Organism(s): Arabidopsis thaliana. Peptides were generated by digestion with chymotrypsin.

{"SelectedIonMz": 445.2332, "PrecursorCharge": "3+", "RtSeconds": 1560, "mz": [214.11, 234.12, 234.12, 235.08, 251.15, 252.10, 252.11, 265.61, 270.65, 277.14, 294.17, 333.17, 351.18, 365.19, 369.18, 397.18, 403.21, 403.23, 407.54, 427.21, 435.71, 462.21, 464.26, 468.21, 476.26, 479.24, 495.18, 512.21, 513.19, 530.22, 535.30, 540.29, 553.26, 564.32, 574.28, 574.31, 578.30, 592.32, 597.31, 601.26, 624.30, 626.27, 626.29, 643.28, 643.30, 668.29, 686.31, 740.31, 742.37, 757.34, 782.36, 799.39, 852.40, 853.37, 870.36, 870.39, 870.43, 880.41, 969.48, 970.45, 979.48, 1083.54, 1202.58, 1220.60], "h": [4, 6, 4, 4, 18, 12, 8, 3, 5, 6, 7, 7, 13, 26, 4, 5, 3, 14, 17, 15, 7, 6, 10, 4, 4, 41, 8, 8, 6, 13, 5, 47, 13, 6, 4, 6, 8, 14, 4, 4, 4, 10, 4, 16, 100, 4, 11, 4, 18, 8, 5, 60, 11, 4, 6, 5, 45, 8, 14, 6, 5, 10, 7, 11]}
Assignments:
| m/z | ion |
|---|---|
| 403.23 | y3 +RDL |
| 540.29 | y4 +H |
| 270.65 | y4++ |
| 643.30 | y5 +C |
| 742.37 | y6 +V |
| 799.39 | y7 +G |
| 870.43 | y8 +A |
| 435.71 | y8++ |
| 969.48 | y9 +V |
| 1083.54 | y10 +N |
| 1220.60 | y11 +H |
| 407.54 | y11+++ |
| 251.15 | b2 +IH |
| 365.19 | b3 +N |
| 464.26 | b4 +V |
| 535.30 | b5 +A |
| 592.32 | b6 +G |
| 1202.58 | b11 |
| 626.27 | y5-NH3 |
| 782.36 | y7-NH3 |
| 427.21 | y8-NH3++ |
| 574.31 | b6-H2O |
| 294.17 | internal HR |
| 351.18 | internal HNV |
| 397.18 | internal CHR |
| 512.21 | internal CHRD |
Suggested sequence: IHNVAGVCHRDL
Est. probability: 99%
Formula: C56H92N20O16S
Calculated mass: 1332.6721 Da
Error: +4.3 ppm
Bonds covered: 10 of 11
Precursor neutral mass: 1332.678 Da